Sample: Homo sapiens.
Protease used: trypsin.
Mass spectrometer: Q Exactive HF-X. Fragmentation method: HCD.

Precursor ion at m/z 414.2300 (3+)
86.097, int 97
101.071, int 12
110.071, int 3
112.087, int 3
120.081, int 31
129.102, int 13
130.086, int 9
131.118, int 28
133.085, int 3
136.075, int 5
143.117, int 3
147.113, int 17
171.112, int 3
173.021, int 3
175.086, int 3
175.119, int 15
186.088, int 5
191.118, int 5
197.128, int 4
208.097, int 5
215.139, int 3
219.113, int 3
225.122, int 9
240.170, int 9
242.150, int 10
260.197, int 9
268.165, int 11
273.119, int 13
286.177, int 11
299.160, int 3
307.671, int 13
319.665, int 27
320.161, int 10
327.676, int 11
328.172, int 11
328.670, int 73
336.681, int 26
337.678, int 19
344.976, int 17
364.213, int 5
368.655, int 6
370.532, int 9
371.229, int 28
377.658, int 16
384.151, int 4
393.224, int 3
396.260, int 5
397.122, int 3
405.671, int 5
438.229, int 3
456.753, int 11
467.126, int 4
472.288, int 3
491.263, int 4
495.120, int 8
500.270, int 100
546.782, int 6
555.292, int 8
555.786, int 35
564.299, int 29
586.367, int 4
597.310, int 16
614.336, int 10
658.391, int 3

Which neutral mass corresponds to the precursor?
From (m/z − 1.00728) × 3 we get 1239.668 Da.

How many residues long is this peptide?
It contains 11 residues.

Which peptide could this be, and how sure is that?
LQSGQIPGRER (0.99)

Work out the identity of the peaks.
y1 at 175.119; y5 at 614.336; y5++ at 307.671; y6++ at 364.213; y8++ at 456.753; y9++ at 500.270; y10++ at 564.299; b2 at 242.150; y5-NH3 at 597.310; y5-NH3++ at 299.160; y9-H2O++ at 491.263; y10-H2O++ at 555.292; y10-NH3++ at 555.786; b2-NH3 at 225.122; internal-GQ at 186.088; internal-IPG at 268.165; internal-QSG at 273.119; L/I immonium at 86.097; Q immonium at 101.071; R-NH3 immonium at 112.087

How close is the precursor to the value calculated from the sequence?
The error is -0.2 ppm relative to the theoretical m/z of 414.2301.

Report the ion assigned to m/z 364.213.
mz=364.213; ion=y6++; description=the last 6 residues (IPGRER), charge 2+